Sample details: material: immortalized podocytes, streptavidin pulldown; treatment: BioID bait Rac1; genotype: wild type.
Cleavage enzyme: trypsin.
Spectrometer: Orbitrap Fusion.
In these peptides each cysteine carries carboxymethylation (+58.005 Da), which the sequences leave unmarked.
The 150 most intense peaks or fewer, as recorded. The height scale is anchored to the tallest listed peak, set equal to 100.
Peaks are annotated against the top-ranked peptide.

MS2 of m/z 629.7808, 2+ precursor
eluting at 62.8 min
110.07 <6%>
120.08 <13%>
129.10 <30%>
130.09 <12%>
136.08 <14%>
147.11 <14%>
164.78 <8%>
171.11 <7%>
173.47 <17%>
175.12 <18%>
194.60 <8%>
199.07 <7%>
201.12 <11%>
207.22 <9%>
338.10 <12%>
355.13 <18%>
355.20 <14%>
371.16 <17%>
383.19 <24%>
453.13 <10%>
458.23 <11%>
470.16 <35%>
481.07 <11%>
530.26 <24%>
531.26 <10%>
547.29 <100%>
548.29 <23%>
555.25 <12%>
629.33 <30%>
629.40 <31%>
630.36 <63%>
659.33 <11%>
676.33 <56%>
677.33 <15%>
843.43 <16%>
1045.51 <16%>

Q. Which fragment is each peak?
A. y1 175.12; y5 547.29; y6 676.33; b3 355.13; b4 470.16; y5-NH3 530.26; b3-NH3 338.10; b4-NH3 453.13; y5-NH3 isotope 531.26; y5 isotope 548.29

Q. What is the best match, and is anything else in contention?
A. [Gln->pyro-Glu]-QNEDIEPTSSR
ID confidence: 99%

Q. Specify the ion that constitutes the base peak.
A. mz=547.29; ion=y5; description=the last 5 residues (PTSSR), charge 1+

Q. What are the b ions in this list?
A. b3 and b4.